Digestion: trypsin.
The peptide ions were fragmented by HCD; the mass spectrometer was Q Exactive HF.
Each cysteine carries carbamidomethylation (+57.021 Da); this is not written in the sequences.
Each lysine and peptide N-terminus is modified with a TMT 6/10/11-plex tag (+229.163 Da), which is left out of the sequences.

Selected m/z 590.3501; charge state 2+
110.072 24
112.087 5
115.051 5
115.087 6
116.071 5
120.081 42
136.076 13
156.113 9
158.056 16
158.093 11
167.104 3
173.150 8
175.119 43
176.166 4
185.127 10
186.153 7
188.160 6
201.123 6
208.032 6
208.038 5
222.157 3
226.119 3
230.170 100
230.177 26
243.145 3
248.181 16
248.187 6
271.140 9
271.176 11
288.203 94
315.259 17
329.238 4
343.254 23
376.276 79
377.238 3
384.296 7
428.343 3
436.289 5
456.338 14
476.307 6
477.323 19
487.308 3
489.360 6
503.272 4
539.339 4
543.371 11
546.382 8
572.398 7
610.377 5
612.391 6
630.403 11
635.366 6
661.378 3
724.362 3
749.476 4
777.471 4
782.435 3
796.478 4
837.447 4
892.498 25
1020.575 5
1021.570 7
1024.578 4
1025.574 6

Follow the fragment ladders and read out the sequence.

The precursor sits at m/z 590.3501 with charge 2+, so the neutral mass is 1178.686 Da.

y series, reading in from the C-terminus, initial value water plus a proton (19.018):
y1 175.119: +156.101 = R
y2 288.203: +113.084 = L/I
y ion 724.362: +436.159 = a stretch that the mass alone does not identify
y ion 837.447: +113.085 = L/I
Remaining mass between the last y ion and MH+: 342.25 = L/I with the terminal +229.16

The b-ion series, read from the N-terminus, with a start of 1.007 (one proton):
b1 343.254: +342.247 = L/I with the terminal +229.16
b2 456.338: +113.084 = L/I
b3 543.371: +87.033 = S
b4 630.403: +87.032 = S
b5 777.471: +147.068 = F
b6 892.498: +115.027 = D
Last b ion to MH+ minus water: 269.18 = maybe L/I + R; order not shown

The match is the peptide LLSSFDLR. Its calculated mass is 1178.686 Da. Caveat: nothing in these steps tells L from I.

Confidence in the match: almost certain
Annotation: 175.119 -> y1, 288.203 -> y2, 724.362 -> y6, 837.447 -> y7, 343.254 -> b1, 456.338 -> b2, 543.371 -> b3, 630.403 -> b4, 777.471 -> b5, 892.498 -> b6, 158.093 -> y1-NH3, 271.176 -> y2-NH3, 612.391 -> b4-H2O, 315.259 -> a1, 428.343 -> a2, 749.476 -> a5, 112.087 -> imm(R-NH3), 120.081 -> imm(F), 230.170 -> intact tag